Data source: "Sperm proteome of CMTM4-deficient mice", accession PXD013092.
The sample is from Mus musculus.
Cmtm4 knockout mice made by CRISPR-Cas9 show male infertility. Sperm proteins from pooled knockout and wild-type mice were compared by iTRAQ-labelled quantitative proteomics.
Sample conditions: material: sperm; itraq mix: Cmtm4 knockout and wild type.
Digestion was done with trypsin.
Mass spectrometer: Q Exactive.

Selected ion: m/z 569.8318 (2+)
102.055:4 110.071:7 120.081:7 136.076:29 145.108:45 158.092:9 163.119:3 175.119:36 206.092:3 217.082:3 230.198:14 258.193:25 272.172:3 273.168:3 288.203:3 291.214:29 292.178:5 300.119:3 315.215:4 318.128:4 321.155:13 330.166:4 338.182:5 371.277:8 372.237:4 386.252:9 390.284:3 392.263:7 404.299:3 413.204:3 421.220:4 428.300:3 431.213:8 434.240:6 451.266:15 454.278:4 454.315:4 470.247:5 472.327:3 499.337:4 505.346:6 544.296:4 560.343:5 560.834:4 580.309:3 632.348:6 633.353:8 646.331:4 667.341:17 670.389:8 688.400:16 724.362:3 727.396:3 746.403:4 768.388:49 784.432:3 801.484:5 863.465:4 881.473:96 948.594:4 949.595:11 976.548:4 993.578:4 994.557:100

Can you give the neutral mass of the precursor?
It is 1137.649 Da, since (m/z − 1.00728) × 2 gives that value.

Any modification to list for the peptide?
Yes. On the peptide: an iTRAQ 4-plex tag on the N-terminus.

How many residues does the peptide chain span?
Peptide length = 8 residues.

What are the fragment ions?
175.119 [y1+], 338.182 [y2+], 451.266 [y3+], 580.309 [y4+], 667.341 [y5+], 768.388 [y6+], 881.473 [y7+], 258.193 [b1+], 371.277 [b2+], 472.327 [b3+], 688.400 [b5+], 801.484 [b6+], 158.092 [y1-NH3+], 321.155 [y2-NH3+], 434.240 [y3-NH3+], 863.465 [y7-H2O+], 454.315 [b3-H2O+], 670.389 [b5-H2O+], 230.198 [a1+], 217.082 [internal SE], 300.119 [internal TSE-H2O], 318.128 [internal TSE], 330.166 [internal SEL], 431.213 [internal ITSE], 102.055 [imm. E], 136.076 [imm. Y], 145.108 [intact tag]

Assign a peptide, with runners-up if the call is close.
1. [+144.1021]-IITSELYR: 99%

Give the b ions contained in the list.
b1, b2, b3, b5 and b6.

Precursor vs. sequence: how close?
With a calculated m/z of 569.8331, the error comes to -2.2 ppm.